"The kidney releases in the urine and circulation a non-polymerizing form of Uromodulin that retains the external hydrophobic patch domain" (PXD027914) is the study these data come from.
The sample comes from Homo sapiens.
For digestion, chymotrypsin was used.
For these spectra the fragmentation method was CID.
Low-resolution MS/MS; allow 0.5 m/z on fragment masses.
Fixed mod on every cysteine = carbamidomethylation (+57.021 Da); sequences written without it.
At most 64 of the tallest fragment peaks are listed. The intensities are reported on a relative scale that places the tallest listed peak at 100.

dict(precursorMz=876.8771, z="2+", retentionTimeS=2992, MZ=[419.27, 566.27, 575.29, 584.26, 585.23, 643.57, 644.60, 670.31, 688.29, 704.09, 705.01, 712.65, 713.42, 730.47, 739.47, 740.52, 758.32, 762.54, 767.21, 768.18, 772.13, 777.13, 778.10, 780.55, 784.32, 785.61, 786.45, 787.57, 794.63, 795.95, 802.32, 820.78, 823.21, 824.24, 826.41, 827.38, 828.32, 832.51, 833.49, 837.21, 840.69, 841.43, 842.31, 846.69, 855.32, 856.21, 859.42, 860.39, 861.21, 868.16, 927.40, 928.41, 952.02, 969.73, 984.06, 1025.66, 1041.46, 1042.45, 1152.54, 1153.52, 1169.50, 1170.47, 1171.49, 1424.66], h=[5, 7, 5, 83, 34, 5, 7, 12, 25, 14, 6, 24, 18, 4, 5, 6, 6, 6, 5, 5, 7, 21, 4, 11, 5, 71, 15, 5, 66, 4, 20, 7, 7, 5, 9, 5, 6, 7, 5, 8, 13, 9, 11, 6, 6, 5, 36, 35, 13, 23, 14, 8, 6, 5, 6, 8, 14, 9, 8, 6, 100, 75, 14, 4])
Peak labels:
1169.50 → b9
584.26 → y5
1170.47 → b9 isotope
794.63 → b13^2
585.23 → y5 isotope
868.16 → parent-H2O^2
1041.46 → b8
927.40 → b7
826.41 → y7
1042.45 → b8 isotope
1152.54 → b9-NH3
928.41 → b7 isotope
566.27 → y5-H2O
740.52 → y12^2
828.32 → b6
1153.52 → b9-NH3 isotope
827.38 → y7 isotope
1424.66 → b12
Potential peptides:
#1 LCQHECVNQPGTYF (0.99)
PTMs: only the fixed ones; Source protein: Fibulin-5 (FBLN5, Q9UBX5); Residues: 257-270; Species: Homo sapiens; Stretches of unproven order: L1-C2, Q3-C6, P10-T12